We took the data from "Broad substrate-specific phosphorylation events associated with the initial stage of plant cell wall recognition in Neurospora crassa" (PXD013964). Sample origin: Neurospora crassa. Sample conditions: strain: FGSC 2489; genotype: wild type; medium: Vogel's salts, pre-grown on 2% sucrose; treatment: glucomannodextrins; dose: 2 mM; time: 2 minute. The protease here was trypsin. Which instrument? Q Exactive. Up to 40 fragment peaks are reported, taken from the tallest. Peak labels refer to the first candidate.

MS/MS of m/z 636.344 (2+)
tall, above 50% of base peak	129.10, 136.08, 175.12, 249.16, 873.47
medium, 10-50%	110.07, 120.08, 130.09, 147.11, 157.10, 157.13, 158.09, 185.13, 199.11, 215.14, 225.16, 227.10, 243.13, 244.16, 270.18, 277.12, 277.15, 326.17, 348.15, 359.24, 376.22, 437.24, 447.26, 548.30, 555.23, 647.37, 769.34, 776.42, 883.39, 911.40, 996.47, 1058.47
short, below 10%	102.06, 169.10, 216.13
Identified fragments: [(102.06, "immonium E"), (129.10, "a2"), (130.09, "y1-NH3"), (147.11, "y1"), (157.10, "b2"), (270.18, "b3"), (326.17, "internal PEV"), (376.22, "y4"), (437.24, "y9(2+)"), (447.26, "y5"), (548.30, "y6"), (647.37, "y7"), (776.42, "y8"), (873.47, "y9")]
Call: GVLEPEVTASAAK
Conf.: 0.99
Mods: none | Explained intensity: 40% | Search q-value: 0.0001 | Source protein: Uncharacterized protein (NCU01807, Q1K541) | Position in protein: 224-236 | Observed mass: 1270.673 Da | Order taken from the database: G1-V2, S10-A12